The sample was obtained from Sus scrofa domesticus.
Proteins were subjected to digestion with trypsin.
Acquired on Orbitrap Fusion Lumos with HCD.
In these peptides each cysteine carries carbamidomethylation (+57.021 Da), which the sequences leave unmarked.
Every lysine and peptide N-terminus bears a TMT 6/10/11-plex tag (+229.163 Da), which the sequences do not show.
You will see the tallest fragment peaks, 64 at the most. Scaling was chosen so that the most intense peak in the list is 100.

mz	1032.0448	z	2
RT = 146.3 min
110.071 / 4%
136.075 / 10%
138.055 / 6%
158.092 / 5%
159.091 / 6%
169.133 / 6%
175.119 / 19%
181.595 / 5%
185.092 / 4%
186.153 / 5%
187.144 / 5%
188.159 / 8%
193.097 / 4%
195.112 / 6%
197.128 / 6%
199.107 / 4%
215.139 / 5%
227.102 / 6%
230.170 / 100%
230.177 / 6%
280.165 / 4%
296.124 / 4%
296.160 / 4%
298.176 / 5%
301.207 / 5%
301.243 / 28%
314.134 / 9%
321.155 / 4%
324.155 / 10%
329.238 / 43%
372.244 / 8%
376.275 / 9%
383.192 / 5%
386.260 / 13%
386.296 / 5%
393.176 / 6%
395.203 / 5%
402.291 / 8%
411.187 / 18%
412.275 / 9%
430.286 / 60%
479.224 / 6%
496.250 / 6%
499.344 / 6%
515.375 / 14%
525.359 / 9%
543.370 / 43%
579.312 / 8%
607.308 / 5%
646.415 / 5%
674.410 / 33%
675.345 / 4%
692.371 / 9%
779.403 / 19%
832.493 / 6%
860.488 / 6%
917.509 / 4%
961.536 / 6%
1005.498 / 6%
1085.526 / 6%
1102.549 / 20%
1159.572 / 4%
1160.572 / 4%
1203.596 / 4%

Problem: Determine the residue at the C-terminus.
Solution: Residue: arginine (R).

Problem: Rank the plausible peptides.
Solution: VTIMWTPPESPVTGYR - 99%

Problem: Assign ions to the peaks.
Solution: imm Y = 136.075; y1-NH3 = 158.092; imm W = 159.091; int. PV-CO = 169.133; y1 = 175.119; int. SP = 185.092; int. TI-CO = 187.144; int. PP = 195.112; int. PV = 197.128; int. TP = 199.107; int. TI = 215.139; int. PE = 227.102; whole tag = 230.170; int. PVT-H2O = 280.165; int. PES-H2O = 296.124; int. TPP = 296.160; int. PVT = 298.176; a1 = 301.243; int. PES = 314.134; y2-NH3 = 321.155; int. PPE = 324.155; b1 = 329.238; y3 = 395.203; a2 = 402.291; int. PPES = 411.187; b2-H2O = 412.275; b2 = 430.286; y4-NH3 = 479.224; y4 = 496.250; a3 = 515.375; b3-H2O = 525.359; b3 = 543.370; int. PPESPV = 607.308; a4 = 646.415; b4 = 674.410; y6-NH3 = 675.345; y6 = 692.371; y7 = 779.403; a5 = 832.493; b5 = 860.488; b6 = 961.536; y9 = 1005.498; y10-NH3 = 1085.526; y10 = 1102.549; y11 = 1203.596

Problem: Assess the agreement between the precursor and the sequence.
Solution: Calc. m/z 1032.0453, error -0.5 ppm.

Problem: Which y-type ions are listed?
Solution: y1, y3, y4, y6, y7, y9, y10 and y11.

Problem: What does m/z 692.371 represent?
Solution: That's y6 at m/z 692.371, in other words the last 6 residues (PVTGYR), charge 1+.